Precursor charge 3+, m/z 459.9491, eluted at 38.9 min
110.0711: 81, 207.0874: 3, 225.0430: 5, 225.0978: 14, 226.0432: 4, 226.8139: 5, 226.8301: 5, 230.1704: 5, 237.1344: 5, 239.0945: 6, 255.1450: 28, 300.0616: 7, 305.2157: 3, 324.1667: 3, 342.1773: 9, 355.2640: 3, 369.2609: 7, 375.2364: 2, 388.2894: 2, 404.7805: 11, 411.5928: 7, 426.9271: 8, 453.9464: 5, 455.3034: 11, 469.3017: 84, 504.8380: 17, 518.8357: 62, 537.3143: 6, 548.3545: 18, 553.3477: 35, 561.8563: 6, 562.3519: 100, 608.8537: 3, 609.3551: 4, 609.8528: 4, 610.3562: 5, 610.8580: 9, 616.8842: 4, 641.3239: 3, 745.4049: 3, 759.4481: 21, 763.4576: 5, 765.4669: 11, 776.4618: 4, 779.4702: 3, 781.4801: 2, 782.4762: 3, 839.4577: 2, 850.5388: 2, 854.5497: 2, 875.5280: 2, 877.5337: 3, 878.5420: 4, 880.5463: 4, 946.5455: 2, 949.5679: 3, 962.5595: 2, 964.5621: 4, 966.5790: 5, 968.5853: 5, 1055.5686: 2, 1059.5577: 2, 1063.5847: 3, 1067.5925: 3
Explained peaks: y2 at 255.1450, y3 at 342.1773, y6 at 641.3239, b1^2+ at 369.2609, b2^2+ at 404.7805, b3^2+ at 469.3017, b4^2+ at 518.8357, b5^2+ at 562.3519, y2-H2O at 237.1344, y3-H2O at 324.1667, b5-H2O^2+ at 553.3477, prec-H2O^3+ at 453.9464, int(SH-H2O) at 207.0874, int(SH) at 225.0978, imm. H at 110.0711, tag ion at 305.2157
Putative peptide: [+304.2071]-K[+304.2071]AEVSHV
Confidence: 0.98
Chemical formula: C49[13C]14H106N12[15N]4O17
Precursor mass error: -1.3 ppm
Source protein: ABC-type transporter with fused ATP-binding and permease domain (Bd2542, Q6MK69)
Neutral mass: 1376.825 Da

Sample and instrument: This one is from Bdellovibrio bacteriovorus HD100. Sample details: strain: HD100 and K-12 MG1655; material: cell pellet; genotype: wild type; medium: Ca/HEPES buffer. Proteins were proteolysed with trypsin. Recorded on Orbitrap Fusion Lumos.